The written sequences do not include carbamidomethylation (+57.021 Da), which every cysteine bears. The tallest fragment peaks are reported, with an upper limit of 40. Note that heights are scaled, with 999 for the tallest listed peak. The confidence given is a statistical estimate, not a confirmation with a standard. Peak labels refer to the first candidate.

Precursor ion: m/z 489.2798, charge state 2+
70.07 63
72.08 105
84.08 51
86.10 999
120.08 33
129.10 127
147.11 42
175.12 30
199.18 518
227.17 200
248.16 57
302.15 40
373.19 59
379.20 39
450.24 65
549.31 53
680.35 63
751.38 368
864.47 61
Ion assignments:
y_1 +K 147.11
y_2 +T 248.16
y_3 +M 379.20
y_4 +A 450.24
y_5 +V 549.31
y_6 +M 680.35
y_7 +A 751.38
y_8 +L 864.47
b_2 +IL 227.17
y_1-H2O 129.10
a_2 199.18
internal AMV 302.15
internal AMVA 373.19
V immonium 72.08
K-NH3 immonium 84.08
L/I immonium 86.10
Rank 1: ILAMVAMTK - 99%
Elemental formula: C43H80N10O11S2; Monoisotopic mass: 976.5449 Da; Protein's organism: Pseudomonas putida; Observed mass: 976.545 Da; Order taken from the database: none

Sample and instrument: The sample analysed here came from Pseudomonas putida KT2440. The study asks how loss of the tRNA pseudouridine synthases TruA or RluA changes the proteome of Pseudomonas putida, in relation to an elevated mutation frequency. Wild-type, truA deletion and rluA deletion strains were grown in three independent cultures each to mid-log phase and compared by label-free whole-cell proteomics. Sample conditions: strain: PaW85 (KT2440 isogenic); material: whole cells; genotype: rluA deletion; medium: M9 glucose + casamino acids; time: mid-log phase. The proteins underwent trypsin digestion. Spectrometer: LTQ Orbitrap XL.